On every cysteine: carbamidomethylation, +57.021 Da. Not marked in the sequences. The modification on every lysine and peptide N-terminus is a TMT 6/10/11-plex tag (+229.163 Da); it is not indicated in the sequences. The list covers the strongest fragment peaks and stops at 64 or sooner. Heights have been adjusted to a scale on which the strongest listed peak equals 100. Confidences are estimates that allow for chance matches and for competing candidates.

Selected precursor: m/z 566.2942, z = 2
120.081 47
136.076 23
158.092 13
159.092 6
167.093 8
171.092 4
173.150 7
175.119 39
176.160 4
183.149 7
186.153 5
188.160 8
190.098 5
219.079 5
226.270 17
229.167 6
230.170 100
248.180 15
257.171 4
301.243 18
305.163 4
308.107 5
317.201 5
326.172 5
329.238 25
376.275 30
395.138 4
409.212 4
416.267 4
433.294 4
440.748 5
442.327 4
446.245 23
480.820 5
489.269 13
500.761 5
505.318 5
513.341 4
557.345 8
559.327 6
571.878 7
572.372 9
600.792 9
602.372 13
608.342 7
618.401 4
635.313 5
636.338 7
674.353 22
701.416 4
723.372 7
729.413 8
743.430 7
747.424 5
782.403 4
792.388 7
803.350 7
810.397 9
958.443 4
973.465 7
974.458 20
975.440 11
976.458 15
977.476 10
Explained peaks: 120.081: immonium F; 158.092: y1-17; 175.119: y1; 230.170: intact tag; 301.243: a1; 305.163: y2-17; 329.238: b1; 395.138: int(CFS); 489.269: b2; 608.342: a3; 636.338: b3; 723.372: b4; 782.403: a5; 792.388: b5-18; 803.350: y6; 810.397: b5
Sequences that fit:
1. VCFSSFR, very high
Mods: only the fixed ones | Chemical formula: C48[13C]4H79N12[15N]O13S | Precursor error: -0.6 ppm | Intensity explained: 44% | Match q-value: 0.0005 | From protein: Fanconi anemia group B protein (FANCB, Q8NB91) | Residues the ladder does not order: none

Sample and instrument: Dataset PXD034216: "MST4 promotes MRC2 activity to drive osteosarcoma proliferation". Species: Homo sapiens. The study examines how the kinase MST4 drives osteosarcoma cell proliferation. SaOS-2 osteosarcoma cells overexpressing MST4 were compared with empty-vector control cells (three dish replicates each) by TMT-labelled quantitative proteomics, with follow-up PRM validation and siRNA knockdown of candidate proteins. Enzyme used for proteolysis: trypsin. These are HCD spectra acquired on Orbitrap Fusion.